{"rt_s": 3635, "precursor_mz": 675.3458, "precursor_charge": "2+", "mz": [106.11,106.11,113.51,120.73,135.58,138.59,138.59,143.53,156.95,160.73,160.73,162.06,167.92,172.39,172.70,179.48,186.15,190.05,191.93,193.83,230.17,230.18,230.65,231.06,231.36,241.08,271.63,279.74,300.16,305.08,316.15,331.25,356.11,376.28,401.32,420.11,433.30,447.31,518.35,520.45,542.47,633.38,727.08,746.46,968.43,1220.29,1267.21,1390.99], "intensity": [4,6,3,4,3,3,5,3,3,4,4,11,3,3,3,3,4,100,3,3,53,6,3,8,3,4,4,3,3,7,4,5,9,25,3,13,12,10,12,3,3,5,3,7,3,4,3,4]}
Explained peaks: 376.28: y1; 447.31: y2; 518.35: y3; 633.38: y4; 746.46: y5; 190.05: b1; 305.08: b2; 420.11: b3; 241.08: b2-CH4SO; 356.11: b3-CH4SO; 162.06: a1; 231.06: internal DD; 300.16: internal DIA; 230.17: intact tag
Candidate: (ac)-M(ox)DDIALDAAK(tmt)
Estimated probability: 0.99
Not ruled out: none
Residues whose order the peaks leave open: I4-A5

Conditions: Sample species: Drosophila melanogaster. Conditions of this sample: material: whole embryos; time: 3-5 h after egg laying (post-MZT); extract: iPOND streptavidin pull-down of EdU-labelled nascent chromatin; multiplexed conditions: EdU pulse and thymidine chase replicates. Protein digestion was performed with trypsin. Which fragmentation method? HCD.